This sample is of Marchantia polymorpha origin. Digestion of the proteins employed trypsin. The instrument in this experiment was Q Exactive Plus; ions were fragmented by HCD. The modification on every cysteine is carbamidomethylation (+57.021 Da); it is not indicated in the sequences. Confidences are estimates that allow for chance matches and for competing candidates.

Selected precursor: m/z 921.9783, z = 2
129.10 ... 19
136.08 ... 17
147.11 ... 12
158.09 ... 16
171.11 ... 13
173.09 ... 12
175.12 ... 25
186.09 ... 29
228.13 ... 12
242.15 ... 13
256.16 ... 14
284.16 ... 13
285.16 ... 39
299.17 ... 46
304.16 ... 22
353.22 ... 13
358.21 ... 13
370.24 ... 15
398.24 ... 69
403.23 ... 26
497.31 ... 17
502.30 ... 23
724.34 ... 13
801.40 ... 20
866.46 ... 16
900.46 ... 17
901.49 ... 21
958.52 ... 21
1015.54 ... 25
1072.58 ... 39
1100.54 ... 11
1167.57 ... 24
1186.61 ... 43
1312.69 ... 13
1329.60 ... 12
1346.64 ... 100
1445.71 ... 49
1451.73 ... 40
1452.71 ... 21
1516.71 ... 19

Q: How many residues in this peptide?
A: It contains 20 residues.

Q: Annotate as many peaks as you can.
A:
y1 +R: 175.12
y2 +E: 304.16
y3 +V: 403.23
y4 +V: 502.30
y10: 958.52
y11 +G: 1015.54
y12 +G: 1072.58
y13 +N: 1186.61
y14 +C: 1346.64
y15 +V: 1445.71
b3 +VGV: 256.16
b5 +AA: 398.24
b6 +V: 497.31
y1-NH3: 158.09
a2: 129.10
a5: 370.24
int. VA: 171.11
int. GGA: 186.09
int. GVA: 228.13
int. VAA: 242.15
int. GVAA: 299.17

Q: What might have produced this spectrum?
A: VGVAAVCNGGGGASAIVVER 99%

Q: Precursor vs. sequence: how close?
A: The calculated m/z equals 921.9782; accordingly, the error equals +0.1 ppm.

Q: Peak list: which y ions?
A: y1, y2, y3, y4, y10, y11, y12, y13, y14 and y15.